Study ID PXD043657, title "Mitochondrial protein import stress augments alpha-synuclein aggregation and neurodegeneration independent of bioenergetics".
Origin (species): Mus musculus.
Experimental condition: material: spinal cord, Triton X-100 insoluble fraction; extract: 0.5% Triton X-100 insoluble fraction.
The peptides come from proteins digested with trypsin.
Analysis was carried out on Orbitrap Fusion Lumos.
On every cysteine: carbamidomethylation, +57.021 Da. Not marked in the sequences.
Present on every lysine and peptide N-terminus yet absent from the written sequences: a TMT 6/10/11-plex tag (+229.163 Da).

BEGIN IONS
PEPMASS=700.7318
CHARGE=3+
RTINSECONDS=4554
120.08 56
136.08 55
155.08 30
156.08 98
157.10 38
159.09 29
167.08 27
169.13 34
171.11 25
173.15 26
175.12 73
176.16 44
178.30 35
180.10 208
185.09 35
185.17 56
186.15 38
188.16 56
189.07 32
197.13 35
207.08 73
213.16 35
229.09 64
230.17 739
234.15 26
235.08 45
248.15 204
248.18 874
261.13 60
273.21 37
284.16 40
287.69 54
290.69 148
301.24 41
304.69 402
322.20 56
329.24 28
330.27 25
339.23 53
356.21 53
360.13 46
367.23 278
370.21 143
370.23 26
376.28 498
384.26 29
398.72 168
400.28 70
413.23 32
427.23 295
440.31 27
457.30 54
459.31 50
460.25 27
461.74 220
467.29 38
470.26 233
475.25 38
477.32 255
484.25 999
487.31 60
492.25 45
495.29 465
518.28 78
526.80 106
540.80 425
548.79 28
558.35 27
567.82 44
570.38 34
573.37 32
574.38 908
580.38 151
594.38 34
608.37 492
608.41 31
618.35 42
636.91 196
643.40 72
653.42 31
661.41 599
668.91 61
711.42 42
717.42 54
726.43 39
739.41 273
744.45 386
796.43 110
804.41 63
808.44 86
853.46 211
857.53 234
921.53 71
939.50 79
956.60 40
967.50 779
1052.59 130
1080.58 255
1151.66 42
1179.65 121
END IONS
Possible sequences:
  HQLMGGNLVIM(+15.99)SPTK (99%)
Modified residues: oxidation on M11; Mass error: +4.7 ppm; Share of listed intensity explained: 74%; Bond coverage: 14 of 14; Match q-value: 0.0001; Observed mass: 2099.174 Da
Fragment assignments: int. SP-28 at 157.10, int. SP-18 at 167.08, int. SP at 185.09, int. LV-28 at 185.17, int. MG at 189.07, int. M(+15.99)S-28 at 207.08, int. LV at 213.16, int. GGN at 229.09, tag ion at 230.17, int. M(+15.99)S at 235.08, b2^2 at 248.15, int. IM(+15.99) at 261.13, y3^2 at 287.69, b3^2 at 304.69, y4-18^2 at 322.20, a1 at 339.23, int. MGGN at 360.13, b1 at 367.23, b4^2 at 370.21, y1 at 376.28, b5^2 at 398.72, b6^2 at 427.23, y2-18 at 459.31, a2 at 467.29, b7-18^2 at 475.25, y2 at 477.32, b7^2 at 484.25, b2 at 495.29, b8^2 at 540.80, y3 at 574.38, a3 at 580.38, b3 at 608.37, y4-18 at 643.40, y4 at 661.41, a4 at 711.42, b4 at 739.41, y5-64 at 744.45, b5 at 796.43, y5 at 808.44, b6 at 853.46, y6-64 at 857.53, y6 at 921.53, a7 at 939.50, y7-64 at 956.60, b7 at 967.50, a8 at 1052.59, b8 at 1080.58, a9 at 1151.66, b9 at 1179.65